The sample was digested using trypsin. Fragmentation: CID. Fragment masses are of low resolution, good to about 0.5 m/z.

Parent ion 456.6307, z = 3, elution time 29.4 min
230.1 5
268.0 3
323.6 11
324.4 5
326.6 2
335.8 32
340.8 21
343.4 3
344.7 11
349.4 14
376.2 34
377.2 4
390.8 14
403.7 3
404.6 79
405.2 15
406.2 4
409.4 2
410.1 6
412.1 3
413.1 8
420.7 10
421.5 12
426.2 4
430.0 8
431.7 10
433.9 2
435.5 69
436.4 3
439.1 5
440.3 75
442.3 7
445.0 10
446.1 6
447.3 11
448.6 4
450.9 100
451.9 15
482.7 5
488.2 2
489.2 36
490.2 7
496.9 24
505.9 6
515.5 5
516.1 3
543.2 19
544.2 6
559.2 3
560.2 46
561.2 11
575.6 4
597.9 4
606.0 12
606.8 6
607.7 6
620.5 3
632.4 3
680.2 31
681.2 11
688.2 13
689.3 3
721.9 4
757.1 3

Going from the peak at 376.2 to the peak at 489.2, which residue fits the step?
A difference of 113.0 is observed; it matches leucine or isoleucine (L/I), residue mass 113.1.

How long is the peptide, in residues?
Its length is 8 residues.

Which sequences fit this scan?
1) [+229.1629]-TVIHQAIK[+229.1629]	secure, 98%

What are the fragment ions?
* 404.6 = b(5)²⁺
* 440.3 = b(6)²⁺
* 560.2 = y(3)
* 489.2 = y(2)
* 376.2 = y(1)
* 680.2 = b(4)
* 496.9 = b(7)²⁺
* 340.8 = b(4)²⁺
* 543.2 = b(3)
* 688.2 = y(4)
* 561.2 = y(3) 13C
* 344.7 = y(4)²⁺
* 681.2 = b(4) 13C
* 413.1 = y(5)²⁺
* 430.0 = b(2)
* 490.2 = y(2) 13C
* 544.2 = b(3) 13C
* 377.2 = y(1) 13C
* 412.1 = b(2)-H2O
* 689.3 = y(4) 13C